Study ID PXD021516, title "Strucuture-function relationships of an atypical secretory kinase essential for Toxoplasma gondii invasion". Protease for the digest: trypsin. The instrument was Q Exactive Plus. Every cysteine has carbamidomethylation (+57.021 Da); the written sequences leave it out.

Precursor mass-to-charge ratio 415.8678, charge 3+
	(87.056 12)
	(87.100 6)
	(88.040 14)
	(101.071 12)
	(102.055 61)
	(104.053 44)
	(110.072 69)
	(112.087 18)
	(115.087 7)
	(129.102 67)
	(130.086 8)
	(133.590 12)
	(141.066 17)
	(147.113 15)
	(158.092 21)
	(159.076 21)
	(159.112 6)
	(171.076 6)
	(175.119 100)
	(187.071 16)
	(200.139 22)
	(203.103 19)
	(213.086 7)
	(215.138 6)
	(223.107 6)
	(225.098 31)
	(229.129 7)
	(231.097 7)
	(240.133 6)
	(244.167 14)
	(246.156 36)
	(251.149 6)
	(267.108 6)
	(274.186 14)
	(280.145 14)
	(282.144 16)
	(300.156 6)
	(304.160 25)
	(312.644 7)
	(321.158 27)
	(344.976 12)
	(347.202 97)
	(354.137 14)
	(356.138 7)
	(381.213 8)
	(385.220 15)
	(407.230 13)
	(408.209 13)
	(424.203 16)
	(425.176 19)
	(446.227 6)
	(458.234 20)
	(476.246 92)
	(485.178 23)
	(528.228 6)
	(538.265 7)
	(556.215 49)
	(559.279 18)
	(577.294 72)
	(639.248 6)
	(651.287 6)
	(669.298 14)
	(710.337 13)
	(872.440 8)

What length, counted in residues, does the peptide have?
11 residues long.

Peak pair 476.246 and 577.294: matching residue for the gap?
Spacing 101.048 -> threonine (T), residue mass 101.048.

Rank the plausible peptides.
MSHEALTETAR (confidence 99%)

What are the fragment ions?
y1 at 175.12, y2 at 246.16, y3 at 347.20, y4 at 476.25, y5 at 577.29, y7^2 at 381.21, b3 at 356.14, b4 at 485.18, b5 at 556.22, b6 at 669.30, y1-NH3 at 158.09, y2-NH3 at 229.13, y4-H2O at 458.23, y5-H2O at 559.28, y5-H2O^2 at 280.15, y8-H2O at 872.44, b6-H2O at 651.29, TE-CO internal at 203.10, TE-H2O internal at 213.09, LT internal at 215.14, SH internal at 225.10, TE internal at 231.10, HE internal at 267.11, SHE internal at 354.14, SHEA internal at 425.18, imm. E at 102.06, imm. M at 104.05, imm. H at 110.07, imm. R-NH3 at 112.09

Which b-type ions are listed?
b3, b4, b5 and b6.